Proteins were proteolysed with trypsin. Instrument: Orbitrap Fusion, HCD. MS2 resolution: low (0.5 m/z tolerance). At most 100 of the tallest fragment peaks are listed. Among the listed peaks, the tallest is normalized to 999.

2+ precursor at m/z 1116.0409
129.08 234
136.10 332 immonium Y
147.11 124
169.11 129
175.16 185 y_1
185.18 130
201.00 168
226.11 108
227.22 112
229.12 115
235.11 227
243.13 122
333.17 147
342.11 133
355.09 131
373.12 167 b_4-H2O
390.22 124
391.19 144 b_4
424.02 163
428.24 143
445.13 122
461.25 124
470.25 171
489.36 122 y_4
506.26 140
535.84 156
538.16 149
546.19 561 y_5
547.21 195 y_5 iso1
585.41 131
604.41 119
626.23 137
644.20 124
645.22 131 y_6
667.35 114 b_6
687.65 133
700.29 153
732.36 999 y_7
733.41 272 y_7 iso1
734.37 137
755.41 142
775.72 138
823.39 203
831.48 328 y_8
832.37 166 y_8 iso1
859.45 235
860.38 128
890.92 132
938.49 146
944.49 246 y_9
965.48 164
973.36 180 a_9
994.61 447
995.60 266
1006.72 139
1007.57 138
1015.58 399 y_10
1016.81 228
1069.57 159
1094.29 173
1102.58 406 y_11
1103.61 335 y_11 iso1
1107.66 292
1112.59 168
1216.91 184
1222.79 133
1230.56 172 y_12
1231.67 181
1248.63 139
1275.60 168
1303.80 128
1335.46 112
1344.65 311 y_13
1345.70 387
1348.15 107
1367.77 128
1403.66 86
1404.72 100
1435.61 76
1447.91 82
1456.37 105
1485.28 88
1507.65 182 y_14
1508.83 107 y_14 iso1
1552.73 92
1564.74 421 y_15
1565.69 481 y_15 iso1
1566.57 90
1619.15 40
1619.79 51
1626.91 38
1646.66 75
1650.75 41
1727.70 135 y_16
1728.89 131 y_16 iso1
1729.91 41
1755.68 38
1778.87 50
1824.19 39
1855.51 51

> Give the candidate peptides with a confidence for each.
GDMSLYGYNQSALVSVGSQVR
Probability correct: 99%

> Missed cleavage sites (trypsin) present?
Missed cleavages: none.